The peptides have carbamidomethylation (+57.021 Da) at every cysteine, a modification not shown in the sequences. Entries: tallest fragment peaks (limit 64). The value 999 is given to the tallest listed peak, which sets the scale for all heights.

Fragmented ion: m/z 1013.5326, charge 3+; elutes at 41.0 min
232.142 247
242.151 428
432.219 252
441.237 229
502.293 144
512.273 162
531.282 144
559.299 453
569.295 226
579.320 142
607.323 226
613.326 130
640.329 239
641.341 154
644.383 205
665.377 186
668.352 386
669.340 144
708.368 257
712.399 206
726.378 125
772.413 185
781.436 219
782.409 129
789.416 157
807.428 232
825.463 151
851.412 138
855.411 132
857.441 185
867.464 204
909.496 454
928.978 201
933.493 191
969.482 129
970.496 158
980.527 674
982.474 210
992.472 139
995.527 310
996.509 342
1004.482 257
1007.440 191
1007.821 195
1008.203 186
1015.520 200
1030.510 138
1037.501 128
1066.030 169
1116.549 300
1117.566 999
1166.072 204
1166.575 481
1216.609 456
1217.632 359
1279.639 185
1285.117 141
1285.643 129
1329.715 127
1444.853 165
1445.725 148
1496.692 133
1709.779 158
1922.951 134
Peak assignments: y2 = 232.142 | y4 = 432.219 | y5 = 531.282 | y6 = 668.352 | y7 = 781.436 | y8 = 909.496 | y9 = 980.527 | y10 = 1117.566 | y10(2+) = 559.299 | y12 = 1329.715 | y12(2+) = 665.377 | y14(2+) = 772.413 | y19(2+) = 1066.030 | y20(2+) = 1116.549 | y22(2+) = 1216.609 | b2 = 242.151 | b5 = 607.323 | b6 = 708.368 | b7 = 807.428 | b10 = 1166.575 | b11 = 1279.639 | b11(2+) = 640.329 | b15(2+) = 855.411 | b7-H2O = 789.416 | a5 = 579.320
Assignment: LQVEHTVTEEITDVDLVHAQIHVAEGR - 99%
Chemical formula: C131H212N38O45
Precursor mass error: +9.6 ppm
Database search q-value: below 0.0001
Protein match: Pyruvate carboxylase, mitochondrial (PC, P11498)
Organism: Homo sapiens
Order taken from the database: L1-Q2, V3-H5, T12-D13, V14-D15, L16-V17, A24-E25, G26-R27

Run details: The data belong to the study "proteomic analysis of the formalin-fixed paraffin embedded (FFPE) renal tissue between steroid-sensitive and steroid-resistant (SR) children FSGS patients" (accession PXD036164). Sample species: Homo sapiens. FFPE sections deparaffinized (xylene, ethanol series), lysed/reduced/alkylated at 99°C, trypsin digested, C18 desalted; EASY-nLC 1200 C18 75 min gradient on Q Exactive HF-X, DDA, HCD. Experimental condition: material: kidney biopsy, formalin-fixed paraffin-embedded; clinical group: focal segmental glomerulosclerosis (children). The protein sample was treated with trypsin for digestion. Precursor fragmentation: HCD.